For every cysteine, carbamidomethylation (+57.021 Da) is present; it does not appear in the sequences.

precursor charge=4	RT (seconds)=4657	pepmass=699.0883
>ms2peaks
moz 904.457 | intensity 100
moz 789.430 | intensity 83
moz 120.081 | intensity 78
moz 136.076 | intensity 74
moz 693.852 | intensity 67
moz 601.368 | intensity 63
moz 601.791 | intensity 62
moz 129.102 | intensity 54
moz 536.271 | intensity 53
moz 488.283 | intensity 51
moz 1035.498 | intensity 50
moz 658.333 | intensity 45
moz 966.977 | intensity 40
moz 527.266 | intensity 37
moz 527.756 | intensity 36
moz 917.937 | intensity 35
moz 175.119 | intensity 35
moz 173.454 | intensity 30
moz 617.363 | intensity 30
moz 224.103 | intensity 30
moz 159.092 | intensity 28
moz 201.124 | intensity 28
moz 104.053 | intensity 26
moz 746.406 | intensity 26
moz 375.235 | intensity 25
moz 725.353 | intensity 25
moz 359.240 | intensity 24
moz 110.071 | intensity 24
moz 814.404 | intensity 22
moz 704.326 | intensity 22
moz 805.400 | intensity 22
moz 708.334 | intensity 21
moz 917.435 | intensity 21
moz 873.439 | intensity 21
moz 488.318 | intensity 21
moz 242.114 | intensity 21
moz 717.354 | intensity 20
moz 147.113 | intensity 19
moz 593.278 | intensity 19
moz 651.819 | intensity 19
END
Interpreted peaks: 104.053 = imm M, 110.071 = imm H, 175.119 = y1, 224.103 = int. PSG-H2O, 242.114 = int. PSG, 359.240 = y3, 488.283 = y4, 527.266 = b11-H2O++, 527.756 = b11-NH3++, 536.271 = b11++, 593.278 = b12-NH3++, 601.368 = y5, 601.791 = b12++, 658.333 = b13++, 693.852 = b14++, 704.326 = y13++, 789.430 = y7, 805.400 = b17-H2O++, 814.404 = b17++, 904.457 = y8, 1035.498 = y9
ID: QALVHAHAGADMIAPSGMMDGMIEALR
Confidence: 0.90
Mods: none; Calculated monoisotopic mass: 2792.3230 Da; Share of listed intensity explained: 59%; Species: Sulfurospirillum multivorans; Observed mass: 2792.324 Da; Residues the ladder does not order: Q1-D11, P15-G17, G21-M22, A25-L26

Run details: The study's record names Sulfurospirillum multivorans and Sulfurospirillum cavolei NBRC 109482. Sample details: material: cells; extract: crude extract, short SDS gel cleanup. The digestion used trypsin. Fragmentation: HCD; instrument: Orbitrap Fusion.